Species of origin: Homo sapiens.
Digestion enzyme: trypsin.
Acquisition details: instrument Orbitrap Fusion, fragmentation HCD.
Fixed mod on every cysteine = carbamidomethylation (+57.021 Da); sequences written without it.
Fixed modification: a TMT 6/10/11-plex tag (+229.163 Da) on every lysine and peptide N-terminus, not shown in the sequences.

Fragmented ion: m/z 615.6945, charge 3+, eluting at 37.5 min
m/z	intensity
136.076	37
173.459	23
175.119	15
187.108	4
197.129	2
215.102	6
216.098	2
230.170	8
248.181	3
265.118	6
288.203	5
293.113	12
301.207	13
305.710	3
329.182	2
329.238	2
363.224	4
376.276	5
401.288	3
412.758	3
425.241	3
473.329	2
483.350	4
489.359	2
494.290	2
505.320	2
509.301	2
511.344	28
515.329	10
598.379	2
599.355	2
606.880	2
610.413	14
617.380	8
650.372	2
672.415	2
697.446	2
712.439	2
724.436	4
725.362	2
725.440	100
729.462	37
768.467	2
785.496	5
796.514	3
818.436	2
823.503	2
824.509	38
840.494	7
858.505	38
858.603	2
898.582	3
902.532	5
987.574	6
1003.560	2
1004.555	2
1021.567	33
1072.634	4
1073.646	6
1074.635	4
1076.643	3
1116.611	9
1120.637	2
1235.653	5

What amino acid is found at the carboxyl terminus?
Arginine, written R.

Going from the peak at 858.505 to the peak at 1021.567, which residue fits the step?
The spacing of 163.062 matches tyrosine (Y), whose residue mass is 163.063.

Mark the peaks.
| m/z | ion |
|---|---|
| 175.119 | y1 +R |
| 288.203 | y2 +L |
| 401.288 | y3 +L |
| 515.329 | y4 +N |
| 729.462 | y6 +LT |
| 858.505 | y7 +E |
| 1021.567 | y8 +Y |
| 1120.637 | y9 +V |
| 1235.653 | y10 +D |
| 301.207 | b1 +A |
| 511.344 | b3 +PL |
| 610.413 | b4 +V |
| 725.440 | b5 +D |
| 824.509 | b6 +V |
| 987.574 | b7 +Y |
| 1116.611 | b8 +E |
| 599.355 | y5-NH3 |
| 712.439 | y6-NH3 |
| 840.494 | y7-H2O |
| 1003.560 | y8-H2O |
| 483.350 | a3 |
| 697.446 | a5 |
| 796.514 | a6 |
| 187.108 | internal-VD-CO |
| 215.102 | internal-VD |
| 216.098 | internal-TN |
| 265.118 | internal-YE-CO |
| 293.113 | internal-YE |
| 329.182 | internal-LTN |
| 425.241 | internal-PLVD |
| 136.076 | Y immonium |
| 230.170 | whole tag |
| 1004.555 | y8-H2O+i |

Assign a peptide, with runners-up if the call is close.
APLVDVYELTNLLR (99%)
Probably co-isolated: VLTEIIASR (2+), giving b4 672.415, b5 785.496, b6 898.582, y8 902.532